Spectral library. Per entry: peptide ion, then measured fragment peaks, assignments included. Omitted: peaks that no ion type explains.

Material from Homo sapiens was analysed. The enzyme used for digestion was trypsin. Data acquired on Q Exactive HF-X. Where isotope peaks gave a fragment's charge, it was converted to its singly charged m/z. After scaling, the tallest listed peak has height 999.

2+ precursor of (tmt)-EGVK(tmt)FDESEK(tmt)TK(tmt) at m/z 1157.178
1. (230.171 185) cleaved tag
2. (331.219 14) a1
3. (359.214 34) b1
4. (376.277 37) y1
5. (416.235 19) b2
6. (477.324 28) y2
7. (487.309 22) a3
8. (515.304 27) b3
9. (834.583 43) y3
10. (844.568 11) a4
11. (872.563 34) b4
12. (1019.633 11) b5
13. (1050.659 36) y5
14. (1134.661 111) b6
15. (1161.691 12) y6-H2O
16. (1179.702 89) y6
17. (1263.703 22) b7
18. (1294.730 21) y7
19. (1441.797 33) y8
20. (1479.774 21) b9
21. (1799.057 25) y9
22. (1837.036 19) b10
23. (2313.355 999) prec
Chance of being right: 99%